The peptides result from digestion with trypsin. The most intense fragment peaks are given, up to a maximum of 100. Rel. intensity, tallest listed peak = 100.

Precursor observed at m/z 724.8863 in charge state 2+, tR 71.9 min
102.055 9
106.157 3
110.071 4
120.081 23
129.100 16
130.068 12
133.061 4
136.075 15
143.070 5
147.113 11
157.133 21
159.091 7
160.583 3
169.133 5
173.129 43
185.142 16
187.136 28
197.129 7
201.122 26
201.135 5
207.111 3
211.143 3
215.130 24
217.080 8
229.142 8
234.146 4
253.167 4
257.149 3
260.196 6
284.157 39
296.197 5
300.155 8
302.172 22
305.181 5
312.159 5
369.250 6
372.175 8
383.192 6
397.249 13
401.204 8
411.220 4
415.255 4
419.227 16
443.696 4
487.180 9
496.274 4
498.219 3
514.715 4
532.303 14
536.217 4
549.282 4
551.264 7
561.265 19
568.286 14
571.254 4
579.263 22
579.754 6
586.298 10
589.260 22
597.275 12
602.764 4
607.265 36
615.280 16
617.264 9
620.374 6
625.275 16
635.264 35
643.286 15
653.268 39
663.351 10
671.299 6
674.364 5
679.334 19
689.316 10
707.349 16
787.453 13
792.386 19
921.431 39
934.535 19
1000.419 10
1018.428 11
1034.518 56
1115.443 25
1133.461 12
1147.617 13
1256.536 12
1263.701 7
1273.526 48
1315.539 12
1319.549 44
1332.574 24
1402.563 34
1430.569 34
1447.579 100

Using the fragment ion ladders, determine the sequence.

Precursor: m/z 724.8863; charge: 2+; neutral mass: 1447.758 Da.

With water plus a proton (19.018) as the starting point, the y ladder from the C-terminus reads:
y1 147.113: +128.095 = K
y2 234.146: +87.033 = S
y3 305.181: +71.035 = A
y4 419.227: +114.046 = N
y5 532.303: +113.076 = L/I
y6 663.351: +131.048 = M
y7 792.386: +129.035 = E
y8 921.431: +129.045 = E
y9 1034.518: +113.087 = L/I
y10 1147.617: +113.099 = L/I
Subtracting the last y ion from MH+: 301.15 = residues not identified by this step

b ladder, starting at 1.007 for a proton, read from the N-terminus:
b2 201.122: +200.115 = a gap consistent with L/I + S, or T + V
b3 302.172: +101.050 = T
b4 415.255: +113.083 = L/I

These steps get as far as (200.115 Da)TLLEEMLNASK, leaving the gaps open. Leu and Ile weigh the same, so both are written L.

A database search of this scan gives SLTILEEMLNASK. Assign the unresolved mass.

200.115 = SL (calculated 200.116)
Total: 1447.759 Da calculated, 1447.758 Da from the precursor.

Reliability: very strong
Identified fragments: 102.055 (imm E), 147.113 (y1), 173.129 (a2), 201.122 (b2), 234.146 (y2), 284.157 (b3-H2O), 302.172 (b3), 305.181 (y3), 372.175 (int. LEE), 397.249 (b4-H2O), 415.255 (b4), 419.227 (y4), 532.303 (y5), 663.351 (y6), 792.386 (y7), 921.431 (y8), 1034.518 (y9), 1147.617 (y10)
Looks chimeric with: ALDTLTNVLNFVK (2+, m/z 724.41): 300.155 (b3), 401.204 (b4), 620.374 (y5), 934.535 (y8)